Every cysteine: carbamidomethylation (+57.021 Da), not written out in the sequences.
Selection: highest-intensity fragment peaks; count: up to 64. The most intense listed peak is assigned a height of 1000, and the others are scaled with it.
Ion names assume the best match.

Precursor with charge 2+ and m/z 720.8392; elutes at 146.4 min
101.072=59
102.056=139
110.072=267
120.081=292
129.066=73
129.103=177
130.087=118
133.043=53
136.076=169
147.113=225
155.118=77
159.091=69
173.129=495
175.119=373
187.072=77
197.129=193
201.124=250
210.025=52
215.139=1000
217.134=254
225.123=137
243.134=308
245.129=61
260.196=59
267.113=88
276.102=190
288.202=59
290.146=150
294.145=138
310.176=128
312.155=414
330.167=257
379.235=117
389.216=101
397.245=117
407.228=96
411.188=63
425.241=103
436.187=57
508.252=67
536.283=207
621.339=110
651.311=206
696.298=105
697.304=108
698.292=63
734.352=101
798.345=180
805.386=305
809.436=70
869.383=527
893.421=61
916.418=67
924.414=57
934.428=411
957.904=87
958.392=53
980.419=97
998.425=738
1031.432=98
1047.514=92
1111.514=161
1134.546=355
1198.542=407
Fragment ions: 175.119: y1, 290.146: y2, 389.216: y3, 536.283: y4, 651.311: y5, 798.345: y6, 869.383: y7, 998.425: y8, 1111.514: y9, 1198.542: y10, 243.134: b2, 330.167: b3, 734.352: y6-CH4SO, 805.386: y7-CH4SO, 934.428: y8-CH4SO, 980.419: y8-H2O, 1047.514: y9-CH4SO, 1134.546: y10-CH4SO, 225.123: b2-H2O, 312.155: b3-H2O, 425.241: b4-H2O, 102.056: a1, 215.139: a2, 173.129: internal IS-CO, 201.124: internal IS, 120.081: F immonium
Peptide: EISIEAM[Oxidation]DFVDR
Conf.: 99%
Also possible: nothing close
Modified residues: oxidation on M7; Formula: C61H97N15O23S; Monoisotopic mass: 1439.6602 Da; Matched intensity: 66%; Backbone bonds with an ion: 10 of 11; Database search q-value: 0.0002; From protein: Titin (TTN, Q8WZ42); Taxon: Homo sapiens; Order taken from the database: E1-I2

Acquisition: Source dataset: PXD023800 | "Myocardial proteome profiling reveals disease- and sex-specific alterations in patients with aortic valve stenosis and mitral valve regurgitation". The sample is from Homo sapiens. Experimental condition: run type: pooled QC; method: Q Exactive HF-X, label-free data-dependent acquisition, unfractionated. Proteolysis was carried out with trypsin. Ions fragmented via HCD.